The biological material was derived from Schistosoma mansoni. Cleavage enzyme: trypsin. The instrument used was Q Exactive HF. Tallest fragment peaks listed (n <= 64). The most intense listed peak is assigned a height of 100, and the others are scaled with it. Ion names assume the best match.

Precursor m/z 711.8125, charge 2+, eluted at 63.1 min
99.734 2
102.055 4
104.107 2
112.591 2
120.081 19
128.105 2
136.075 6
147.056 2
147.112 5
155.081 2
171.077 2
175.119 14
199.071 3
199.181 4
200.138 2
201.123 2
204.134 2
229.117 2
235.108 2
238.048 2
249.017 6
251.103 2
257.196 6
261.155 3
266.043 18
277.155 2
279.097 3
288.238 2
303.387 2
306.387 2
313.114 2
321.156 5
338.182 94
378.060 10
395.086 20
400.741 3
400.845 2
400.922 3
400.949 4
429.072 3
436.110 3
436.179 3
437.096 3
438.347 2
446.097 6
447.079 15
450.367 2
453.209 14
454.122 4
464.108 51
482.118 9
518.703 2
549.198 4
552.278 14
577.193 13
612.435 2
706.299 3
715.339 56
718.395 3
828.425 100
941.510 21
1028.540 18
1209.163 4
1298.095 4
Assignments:
imm E 102.055
imm Y 136.075
y1 175.119
int SI 201.123
a2 238.048
b2-NH3 249.017
int DY-CO 251.103
b2 266.043
int LY 277.155
int DY 279.097
y2-NH3 321.156
y2 338.182
b3-NH3 378.060
b3 395.086
y3-NH3 436.179
y3 453.209
a4 454.122
b4-H2O 464.108
b4 482.118
y4 552.278
b5-H2O 577.193
y5 715.339
y6 828.425
y7 941.510
y8 1028.540
Potential peptides:
- C[Trioxidation]NESILYVDYR 0.85
- other 0.15
Monoisotopic mass: 1421.6133 Da; Error: -2.0 ppm; Share of listed intensity explained: 78%; Bonds covered: 9 of 10; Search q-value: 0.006; Source protein: Pyruvate kinase (A0A3Q0KH21); Position in protein: 164-174; Organism: Schistosoma mansoni; Observed mass: 1421.610 Da; Residues the ladder does not order: C1-N2